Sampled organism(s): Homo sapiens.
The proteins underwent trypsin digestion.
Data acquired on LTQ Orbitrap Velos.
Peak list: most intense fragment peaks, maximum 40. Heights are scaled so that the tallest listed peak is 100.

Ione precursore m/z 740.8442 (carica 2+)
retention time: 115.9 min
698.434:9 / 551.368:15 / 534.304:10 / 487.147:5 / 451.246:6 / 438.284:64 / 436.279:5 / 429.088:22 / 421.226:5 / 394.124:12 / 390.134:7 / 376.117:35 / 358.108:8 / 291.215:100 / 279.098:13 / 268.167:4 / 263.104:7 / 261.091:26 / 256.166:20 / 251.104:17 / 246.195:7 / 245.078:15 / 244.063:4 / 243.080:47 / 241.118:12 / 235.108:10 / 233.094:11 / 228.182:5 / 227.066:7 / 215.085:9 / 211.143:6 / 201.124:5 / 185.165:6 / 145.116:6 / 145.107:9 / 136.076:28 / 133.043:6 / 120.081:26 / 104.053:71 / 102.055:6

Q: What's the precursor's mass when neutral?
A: Neutral mass: 1479.674 Da; formula: (m/z − 1.00728) × 2.

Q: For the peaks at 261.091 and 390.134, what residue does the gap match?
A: A difference of 129.043 is observed; it matches glutamate (E), residue mass 129.043.

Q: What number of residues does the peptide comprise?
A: Residue count: 10.

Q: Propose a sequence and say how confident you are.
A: (+42.01)-SMEDYDFLFK(+144.10) (very high, 99%)

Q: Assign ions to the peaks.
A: a1+ at 102.055, immonium M at 104.053, immonium F at 120.081, immonium Y at 136.076, internal-ED-H2O at 227.066, a2+ at 233.094, internal-DF-CO at 235.108, b2-H2O+ at 243.080, internal-ED at 245.078, internal-DY-CO at 251.104, b2+ at 261.091, internal-DF at 263.104, internal-DY at 279.098, y1+ at 291.215, internal-MED-H2O at 358.108, internal-MED at 376.117, b3+ at 390.134, internal-DYD at 394.124, y2+ at 438.284, b4-H2O+ at 487.147, y3+ at 551.368, y4+ at 698.434